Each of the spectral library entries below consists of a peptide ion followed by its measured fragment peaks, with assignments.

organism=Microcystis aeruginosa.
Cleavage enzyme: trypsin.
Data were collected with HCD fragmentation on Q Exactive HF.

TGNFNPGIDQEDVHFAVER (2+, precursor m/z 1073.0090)
141.093 44
147.109 36
155.081 34 PG internal
159.076 28 b2
159.104 16
160.088 28
162.094 17
163.098 28
171.077 19
175.119 66 y1
201.183 24
203.184 20
211.071 17
216.097 83
221.194 16
262.118 26 NF internal
273.119 74 b3
304.162 21 y2
305.208 29
375.166 18
383.191 43 PGID internal
403.228 18 y3
418.291 96
420.187 23 b4
472.185 42
474.266 40 y4
517.202 24 b5-NH3
565.360 50
621.337 35 y5
693.418 33
758.392 56 y6
806.389 28 y14^2+
857.460 62 y7
923.529 25
972.488 28 y8
1054.612 100
1101.528 20 y9
1229.587 34 y10
1344.619 38 y11
1611.772 48 y14
Estimated confidence: 99%